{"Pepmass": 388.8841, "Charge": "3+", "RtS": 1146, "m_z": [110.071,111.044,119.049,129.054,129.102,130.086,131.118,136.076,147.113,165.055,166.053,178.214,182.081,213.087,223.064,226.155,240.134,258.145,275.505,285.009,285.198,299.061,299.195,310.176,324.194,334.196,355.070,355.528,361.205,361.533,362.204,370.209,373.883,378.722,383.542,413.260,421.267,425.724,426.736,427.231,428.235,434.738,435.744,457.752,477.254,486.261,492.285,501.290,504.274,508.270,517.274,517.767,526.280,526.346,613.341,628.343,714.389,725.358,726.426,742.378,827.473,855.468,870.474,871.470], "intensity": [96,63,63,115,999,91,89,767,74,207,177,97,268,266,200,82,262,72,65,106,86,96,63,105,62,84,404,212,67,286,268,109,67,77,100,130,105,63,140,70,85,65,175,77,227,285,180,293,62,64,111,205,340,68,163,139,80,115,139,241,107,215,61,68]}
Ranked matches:
1. IQRKAEEKY (confidence 99%)
Chemical formula: C51H85N15O16
Calculated monoisotopic mass: 1163.6299 Da
Mass error: +0.5 ppm
Intensity explained: 27%
Cleavages seen: 6 of 8
Taxon: Homo sapiens
Order not shown by the fragments: Q2-K4
Fragment annotation: 136.08: Y immonium, 182.08: y1, 299.20: b5++, 310.18: y2, 413.26: internal-QRK, 428.24: b7++, 492.29: b8++, 517.27: y8-H2O++, 517.77: y8-NH3++, 526.28: y8++, 526.35: b4, 726.43: b6, 827.47: a7, 855.47: b7

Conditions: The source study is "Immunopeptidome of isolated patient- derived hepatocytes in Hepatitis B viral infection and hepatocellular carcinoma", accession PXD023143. The analysed material came from Homo sapiens. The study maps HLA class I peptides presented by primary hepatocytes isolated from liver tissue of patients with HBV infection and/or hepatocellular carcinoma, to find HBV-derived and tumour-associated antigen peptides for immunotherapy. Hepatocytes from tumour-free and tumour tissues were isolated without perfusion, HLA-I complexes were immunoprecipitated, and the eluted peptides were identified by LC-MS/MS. The sample: extract: HLA-I bound peptides (immunoprecipitation). Enzyme field: none; sample not digested. Run on Orbitrap Fusion Lumos, fragmented with HCD.